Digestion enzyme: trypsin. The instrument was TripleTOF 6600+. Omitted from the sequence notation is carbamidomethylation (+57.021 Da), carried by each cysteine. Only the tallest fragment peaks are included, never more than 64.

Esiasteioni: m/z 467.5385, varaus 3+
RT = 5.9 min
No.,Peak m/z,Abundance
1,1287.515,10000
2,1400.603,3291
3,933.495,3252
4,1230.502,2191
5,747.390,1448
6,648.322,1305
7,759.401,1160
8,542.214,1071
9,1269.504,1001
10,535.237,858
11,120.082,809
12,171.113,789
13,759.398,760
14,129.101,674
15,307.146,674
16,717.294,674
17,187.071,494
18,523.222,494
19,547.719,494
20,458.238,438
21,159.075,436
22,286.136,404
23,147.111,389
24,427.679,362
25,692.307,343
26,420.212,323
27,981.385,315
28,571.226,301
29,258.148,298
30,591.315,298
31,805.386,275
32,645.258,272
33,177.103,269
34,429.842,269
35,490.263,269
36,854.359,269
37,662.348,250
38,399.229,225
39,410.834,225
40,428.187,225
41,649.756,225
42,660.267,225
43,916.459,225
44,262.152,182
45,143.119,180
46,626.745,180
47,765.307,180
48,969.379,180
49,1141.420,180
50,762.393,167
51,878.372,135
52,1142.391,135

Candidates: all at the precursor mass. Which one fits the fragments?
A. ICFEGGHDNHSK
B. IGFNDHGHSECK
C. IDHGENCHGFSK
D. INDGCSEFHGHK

Option B, IGFNDHGHSECK. Matching b and y ions: 2 for A, 12 for B, 2 for C and 2 for D.

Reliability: 99%
Explained peaks:
120.082 Imm-F
129.101 y1-H2O+
143.119 a2+
147.111 y1+
171.113 b2+
307.146 y2+
410.834 y10+++
427.679 y7++
429.842 y11+++
523.222 y4+
542.214 y9++
660.267 y5+
717.294 y6+
854.359 y7+
969.379 y8+
1230.502 y10+
1269.504 y11-H2O+
1287.515 y11+
1400.603 prec+